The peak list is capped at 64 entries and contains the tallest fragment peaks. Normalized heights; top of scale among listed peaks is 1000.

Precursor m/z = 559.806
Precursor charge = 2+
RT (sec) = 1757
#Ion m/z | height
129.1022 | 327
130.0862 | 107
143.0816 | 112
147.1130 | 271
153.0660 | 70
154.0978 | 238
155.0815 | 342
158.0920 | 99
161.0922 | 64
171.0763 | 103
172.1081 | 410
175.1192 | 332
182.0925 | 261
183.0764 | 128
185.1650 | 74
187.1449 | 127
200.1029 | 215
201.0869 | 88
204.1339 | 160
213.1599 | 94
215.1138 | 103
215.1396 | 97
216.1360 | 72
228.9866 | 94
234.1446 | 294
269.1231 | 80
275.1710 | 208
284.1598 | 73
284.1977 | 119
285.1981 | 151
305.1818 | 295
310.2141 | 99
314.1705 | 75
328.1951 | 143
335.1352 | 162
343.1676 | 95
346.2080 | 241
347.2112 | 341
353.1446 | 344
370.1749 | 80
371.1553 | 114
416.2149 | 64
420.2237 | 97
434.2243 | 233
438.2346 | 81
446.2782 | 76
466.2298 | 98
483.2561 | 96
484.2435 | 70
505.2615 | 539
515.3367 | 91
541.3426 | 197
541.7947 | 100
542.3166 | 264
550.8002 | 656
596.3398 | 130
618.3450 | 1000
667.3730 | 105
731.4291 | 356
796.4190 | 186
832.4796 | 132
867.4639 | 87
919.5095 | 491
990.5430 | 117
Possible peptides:
1. QASTILAEASK [0.99]
Matched intensity: 60% | Bond coverage: 10 of 10 | Neutral mass: 1117.597 Da | Residues the ladder does not order: none
Explained peaks:
- y6, 618.3450
- p-H2O++, 550.8002
- y5, 505.2615
- y9, 919.5095
- a2, 172.1081
- y7, 731.4291
- y1-H2O, 129.1022
- y3, 305.1818
- y2, 234.1446
- y1, 147.1130
- b2-H2O, 182.0925
- y4, 434.2243
- b2, 200.1029
- b8-H2O, 796.4190
- y8, 832.4796
- b6-H2O, 596.3398
- b2-NH3, 183.0764
- int TI-CO, 187.1449
- y10, 990.5430
- b4-NH3, 371.1553
- y1-NH3, 130.0862
- b7-H2O, 667.3730
- int TI, 215.1396
- b5-H2O, 483.2561
- int AE, 201.0869
- b9-H2O, 867.4639
- b3-H2O, 269.1231
- b4-H2O, 370.1749
- int LAE, 314.1705
- y2-H2O, 216.1360
- b5-NH3, 484.2435
- y4-H2O, 416.2149

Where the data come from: The sample: organism: Metallosphaera javensis; material: whole cells; treatment: none (host monoculture). The peptides come from proteins digested with trypsin. Instrument used: Orbitrap Exploris 480. Fragmentation used: HCD.